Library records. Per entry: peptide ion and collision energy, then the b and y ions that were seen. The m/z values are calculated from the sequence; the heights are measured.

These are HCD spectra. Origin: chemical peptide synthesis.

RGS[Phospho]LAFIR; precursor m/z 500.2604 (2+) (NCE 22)
175.119 569 y1
214.130 460 b2
288.203 290 y2
381.128 330 b3
435.271 529 y3
506.309 350 y4
565.249 450 b5
619.393 999 y5
712.318 450 b6
786.391 350 y6
825.402 819 b7
843.412 100 y7

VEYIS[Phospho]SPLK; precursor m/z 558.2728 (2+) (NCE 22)
147.113 40 y1
229.118 639 b2
357.250 30 y3
392.182 140 b3
444.217 110 y7++
505.266 40 b4
508.739 40 y8++
611.280 200 y5
724.364 190 y6
887.427 999 y7
1016.470 100 y8

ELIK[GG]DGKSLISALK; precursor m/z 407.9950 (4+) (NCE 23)
147.113 90 y1
209.637 100 y4++
243.134 70 b2
260.197 120 y2
266.179 30 y5++
331.234 130 y3
356.218 10 b3
418.266 999 y4
425.254 180 y11+++
458.795 80 y9++
462.949 160 y12+++
493.269 10 b8++
500.643 20 y13+++
516.308 210 y10++
531.350 90 y5
549.811 50 b9++
637.377 20 y11++
644.434 10 y6
731.466 30 y7

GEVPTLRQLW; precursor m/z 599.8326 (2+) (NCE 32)
187.071 390 b2
205.097 130 y1
286.140 60 b3
318.181 30 y2
457.266 539 y7++
506.801 20 y8++
602.341 70 y4
715.425 120 y5
753.425 20 b7
816.473 220 y6
881.484 30 b8
913.525 999 y7
994.568 60 b9
1012.594 40 y8

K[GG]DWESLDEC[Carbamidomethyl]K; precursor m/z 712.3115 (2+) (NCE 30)
147.113 160 y1
307.143 559 y2
358.172 440 b2
436.186 280 y3
544.251 200 b3
551.213 400 y4
559.243 10 b8++
664.297 220 y5
673.294 160 b4
751.329 759 y6
760.326 90 b5
873.410 80 b6
880.372 480 y7
988.437 100 b7
1066.451 999 y8
1117.480 80 b8
1181.478 529 y9
1277.510 30 b9

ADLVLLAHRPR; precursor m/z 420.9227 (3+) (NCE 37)
175.119 160 y1
187.071 260 b2
272.172 340 y2
283.169 150 y4++
300.155 140 b3
318.688 250 y5++
375.230 440 y6++
428.273 70 y3
431.772 999 y7++
481.306 599 y8++
537.848 280 y9++
565.332 140 y4
595.362 140 y10++
636.369 260 y5
749.453 170 y6
862.537 80 y7
961.605 10 y8

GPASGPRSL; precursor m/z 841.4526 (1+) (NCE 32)
155.081 272 b2
226.119 136 b3
313.151 136 b4
370.172 182 b5
472.288 363 y4
529.309 409 y5
616.341 272 y6
623.326 999 b7
687.378 182 y7
710.358 409 b8
784.431 182 y8

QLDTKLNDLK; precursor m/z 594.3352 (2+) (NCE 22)
147.113 59 y1
242.150 44 b2
260.197 294 y2
357.177 29 b3
416.250 29 y7++
530.306 29 y9++
586.320 999 b5
602.351 29 y5
730.446 15 y6
831.493 44 y7
928.473 176 b8
946.520 103 y8
1041.557 29 b9